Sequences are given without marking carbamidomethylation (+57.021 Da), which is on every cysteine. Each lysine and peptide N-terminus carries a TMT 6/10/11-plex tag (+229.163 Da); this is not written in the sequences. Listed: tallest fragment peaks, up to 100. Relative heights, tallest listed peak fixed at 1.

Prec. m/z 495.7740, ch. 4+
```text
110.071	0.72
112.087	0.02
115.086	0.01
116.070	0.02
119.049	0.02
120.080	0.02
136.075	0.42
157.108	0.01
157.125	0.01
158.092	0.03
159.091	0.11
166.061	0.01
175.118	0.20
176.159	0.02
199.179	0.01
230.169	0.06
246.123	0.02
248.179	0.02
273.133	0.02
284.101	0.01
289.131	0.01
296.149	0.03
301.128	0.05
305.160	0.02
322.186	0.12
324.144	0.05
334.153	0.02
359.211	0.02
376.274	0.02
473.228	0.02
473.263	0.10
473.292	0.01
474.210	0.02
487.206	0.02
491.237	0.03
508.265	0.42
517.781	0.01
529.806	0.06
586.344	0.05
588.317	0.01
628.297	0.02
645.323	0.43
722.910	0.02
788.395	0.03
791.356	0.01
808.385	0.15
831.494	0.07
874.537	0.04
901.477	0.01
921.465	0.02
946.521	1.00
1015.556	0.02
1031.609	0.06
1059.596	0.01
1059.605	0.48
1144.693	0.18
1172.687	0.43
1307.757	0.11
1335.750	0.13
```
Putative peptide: EDKDLLYHWFR (99%)
Modifications: only the fixed ones; Theoretical neutral mass: 1979.0671 Da; Share of listed intensity explained: 91%; Cleavages seen: 9 of 10; Source protein: NACHT domain-containing protein (NEMVEDRAFT_v1g60625, A7RNA8); Taxon: Nematostella vectensis; Measured neutral mass: 1979.067 Da; Residues whose order the peaks leave open: D2-K3
Marked peaks:
- 110.071: immonium H
- 112.087: immonium R-NH3
- 120.080: immonium F
- 136.075: immonium Y
- 157.108: y1-H2O
- 158.092: y1-NH3
- 159.091: immonium W
- 175.118: y1
- 230.169: tag ion
- 246.123: y3-NH3^2
- 273.133: int. YH-CO
- 296.149: int. HW-CO
- 301.128: int. YH
- 305.160: y2-NH3
- 322.186: y2
- 324.144: int. HW
- 334.153: int. WF
- 359.211: b1
- 473.292: int. DK
- 487.206: int. YHW
- 491.237: y3-NH3
- 508.265: y3
- 517.781: y7^2
- 588.317: int. DKD
- 628.297: y4-NH3
- 645.323: y4
- 791.356: y5-NH3
- 808.385: y5
- 831.494: b3
- 921.465: y6
- 946.521: b4
- 1031.609: a5
- 1059.605: b5
- 1144.693: a6
- 1172.687: b6
- 1307.757: a7
- 1335.750: b7

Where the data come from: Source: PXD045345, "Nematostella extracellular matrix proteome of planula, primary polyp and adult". Organism of origin: Nematostella vectensis. The sample: material: decellularized mesoglea (extracellular matrix). The sample was digested using trypsin. Note that the instrument was Q Exactive.